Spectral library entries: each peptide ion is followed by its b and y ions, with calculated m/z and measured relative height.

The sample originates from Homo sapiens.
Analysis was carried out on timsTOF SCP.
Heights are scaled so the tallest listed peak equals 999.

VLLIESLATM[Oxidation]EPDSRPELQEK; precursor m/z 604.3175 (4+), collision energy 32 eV
213.160 138 <b2>
326.244 508 <b3>
439.328 299 <b4>
450.251 497 <y7 2+>
568.370 999 <b5>
743.393 526 <y6>
880.430 341 <y15 2+>
923.946 383 <y16 2+>

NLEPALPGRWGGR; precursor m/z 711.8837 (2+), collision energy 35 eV
228.134 583 <b2>
289.162 406 <y3>
357.177 900 <b3>
454.230 475 <b4>
475.241 613 <y4>
525.267 603 <b5>
638.351 613 <b6>
785.417 514 <y7>
898.501 999 <y8>
948.526 880 <b9>
1066.590 772 <y10>
1195.633 504 <y11>

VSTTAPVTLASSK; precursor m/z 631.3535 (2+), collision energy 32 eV
321.177 495 <y3>
392.214 803 <y4>
460.240 588 <b5>
505.298 999 <y5>
606.346 728 <y6>
705.414 401 <y7>
802.467 691 <y8>
873.504 588 <y9>
974.552 654 <y10>
1075.599 261 <y11>